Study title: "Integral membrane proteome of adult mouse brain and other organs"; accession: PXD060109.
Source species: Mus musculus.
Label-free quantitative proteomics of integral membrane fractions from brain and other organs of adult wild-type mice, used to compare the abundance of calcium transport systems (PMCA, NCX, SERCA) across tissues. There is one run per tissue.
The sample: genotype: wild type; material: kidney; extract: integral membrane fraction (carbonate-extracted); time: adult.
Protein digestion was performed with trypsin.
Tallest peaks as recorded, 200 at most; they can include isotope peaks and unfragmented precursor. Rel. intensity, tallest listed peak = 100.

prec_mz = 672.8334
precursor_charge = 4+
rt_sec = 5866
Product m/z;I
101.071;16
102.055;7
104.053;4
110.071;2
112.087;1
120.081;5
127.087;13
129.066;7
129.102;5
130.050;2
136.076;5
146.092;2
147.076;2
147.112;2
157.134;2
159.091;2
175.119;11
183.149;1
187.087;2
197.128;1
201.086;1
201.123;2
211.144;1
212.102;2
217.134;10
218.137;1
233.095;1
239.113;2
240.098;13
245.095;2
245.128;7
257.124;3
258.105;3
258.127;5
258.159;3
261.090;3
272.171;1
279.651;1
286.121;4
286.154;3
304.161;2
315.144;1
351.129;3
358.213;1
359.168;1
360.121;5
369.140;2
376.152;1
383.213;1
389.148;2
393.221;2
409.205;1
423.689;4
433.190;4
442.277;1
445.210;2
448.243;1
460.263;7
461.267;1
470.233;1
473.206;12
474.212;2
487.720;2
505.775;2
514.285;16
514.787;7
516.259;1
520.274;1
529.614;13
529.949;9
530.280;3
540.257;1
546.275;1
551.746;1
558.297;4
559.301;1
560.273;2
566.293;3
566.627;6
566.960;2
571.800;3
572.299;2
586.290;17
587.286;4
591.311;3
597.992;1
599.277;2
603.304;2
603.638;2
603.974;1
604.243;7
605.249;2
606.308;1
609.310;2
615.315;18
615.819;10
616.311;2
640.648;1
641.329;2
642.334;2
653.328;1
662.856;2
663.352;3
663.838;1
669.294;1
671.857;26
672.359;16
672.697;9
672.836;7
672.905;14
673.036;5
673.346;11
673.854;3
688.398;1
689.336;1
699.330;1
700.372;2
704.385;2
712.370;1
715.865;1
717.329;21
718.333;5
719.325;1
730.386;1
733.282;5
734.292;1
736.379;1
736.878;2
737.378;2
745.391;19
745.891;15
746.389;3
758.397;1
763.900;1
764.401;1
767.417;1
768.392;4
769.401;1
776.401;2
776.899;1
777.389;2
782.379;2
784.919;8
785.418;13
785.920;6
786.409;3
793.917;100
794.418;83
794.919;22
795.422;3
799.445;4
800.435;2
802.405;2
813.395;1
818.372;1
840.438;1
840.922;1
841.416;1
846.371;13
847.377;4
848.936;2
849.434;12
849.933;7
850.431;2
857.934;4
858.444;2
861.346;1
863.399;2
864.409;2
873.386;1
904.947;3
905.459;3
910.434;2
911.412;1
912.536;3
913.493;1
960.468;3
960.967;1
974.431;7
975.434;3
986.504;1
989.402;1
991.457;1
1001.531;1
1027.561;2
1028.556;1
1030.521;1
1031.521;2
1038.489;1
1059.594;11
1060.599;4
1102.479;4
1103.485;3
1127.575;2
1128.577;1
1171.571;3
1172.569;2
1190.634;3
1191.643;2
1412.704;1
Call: IPM[Oxidation]DIMEQQPFLSDNKPLDRER
ID confidence: 95%
Modifications: oxidation on M3; Chemical formula: C115H186N32O38S2; Precursor error: -0.1 ppm; Intensity explained: 64%; Bonds covered: 16 of 21; Observed mass: 2687.304 Da
Identified fragments: y1 175.119, y2 304.161, y3 460.263, y6 785.418, y6^2 393.221, y8 1027.561, y8^2 514.285, y9^2 571.800, y10^2 615.315, y11^3 448.243, y12^2 745.391, y13^2 793.917, y13^3 529.614, y16^2 986.504, b2 211.144, b4 473.206, b5 586.290, b6 717.329, b7 846.371, b8 974.431, b9 1102.479, y2-H2O 286.154, y6-H2O 767.417, y6-NH3 768.392, y8-NH3^2 505.775, y10-H2O^2 606.308, y11-H2O^2 662.856, y12-H2O^2 736.379, y12-NH3^2 736.878, y13-H2O^2 784.919, y14-H2O^2 848.936, y14-NH3^2 849.434, b4-CH4SO 409.205, b6-CH4SO 653.328, b7-CH4SO 782.379, b8-CH4SO 910.434, b9-CH4SO 1038.489, a2 183.149, a4 445.210, a5 558.297, a6 689.336, p^4 672.836, int. LS 201.123, int. PF-CO 217.134, int. ME-CO 233.095, int. PM[Oxidation] 245.095, int. PF 245.128, int. QQ 257.124, int. ME 261.090, int. PFL 358.213, int. PM[Oxidation]D 360.121, int. M[Oxidation]DI 376.152, int. MEQ 389.148, int. PFLSD 560.273, int. PM[Oxidation]DIM 604.243, immonium Q 101.071, immonium E 102.055, immonium M 104.053, immonium R-NH3 112.087, immonium F 120.081, int. PF-CO 13C 218.137, y3 13C 461.267, b4 13C 474.212, y8^2 13C 514.787, y13^3 13C 529.949, y13^3 13C2 530.280, a5 13C 559.301, y9^2 13C 572.299, int. PM[Oxidation]DIM 13C 605.249, y10^2 13C 615.819, b6 13C 718.333, y12-NH3^2 13C 737.378, y12^2 13C 745.891, y12^2 13C2 746.389, y6-NH3 13C 769.401, y13^2 13C 794.418, y13^2 13C2 794.919, y13^2 13C3 795.422, b7 13C 847.377, y14-NH3^2 13C 849.933, y14-NH3^2 13C2 850.431, b8 13C 975.434, y8 13C 1028.556, b9 13C 1103.485